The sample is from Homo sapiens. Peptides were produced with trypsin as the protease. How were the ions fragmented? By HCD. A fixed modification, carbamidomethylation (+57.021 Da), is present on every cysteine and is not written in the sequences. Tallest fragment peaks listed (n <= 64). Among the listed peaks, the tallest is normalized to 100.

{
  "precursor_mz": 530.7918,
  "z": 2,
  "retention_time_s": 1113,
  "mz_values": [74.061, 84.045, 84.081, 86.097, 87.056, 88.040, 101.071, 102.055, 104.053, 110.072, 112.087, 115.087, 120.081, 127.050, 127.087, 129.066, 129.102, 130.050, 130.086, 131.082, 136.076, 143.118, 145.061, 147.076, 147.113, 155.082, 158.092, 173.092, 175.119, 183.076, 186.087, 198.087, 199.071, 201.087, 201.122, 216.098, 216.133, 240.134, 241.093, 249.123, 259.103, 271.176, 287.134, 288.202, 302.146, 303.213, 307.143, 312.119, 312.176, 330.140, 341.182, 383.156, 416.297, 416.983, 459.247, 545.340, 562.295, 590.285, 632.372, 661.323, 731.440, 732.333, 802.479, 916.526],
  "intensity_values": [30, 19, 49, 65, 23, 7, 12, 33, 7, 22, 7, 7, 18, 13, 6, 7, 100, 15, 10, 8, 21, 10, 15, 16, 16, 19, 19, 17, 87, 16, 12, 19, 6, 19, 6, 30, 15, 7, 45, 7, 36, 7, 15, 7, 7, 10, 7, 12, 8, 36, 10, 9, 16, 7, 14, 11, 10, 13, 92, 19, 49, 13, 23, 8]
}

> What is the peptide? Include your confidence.
(carb)-TNAVSEIKR (confidence 0.99)

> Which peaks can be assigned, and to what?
{"632.37": "y5", "175.12": "y1", "86.10": "imm L/I", "731.44": "y6", "84.08": "imm K-NH3", "241.09": "b2-H2O", "330.14": "b3", "259.10": "b2", "102.06": "imm E", "74.06": "imm T", "87.06": "imm N", "802.48": "y7", "158.09": "y1-NH3", "84.05": "imm E-H2O", "416.30": "y3", "145.06": "b1", "545.34": "y4", "303.21": "y2", "916.53": "y8", "302.15": "a3", "112.09": "imm R-NH3"}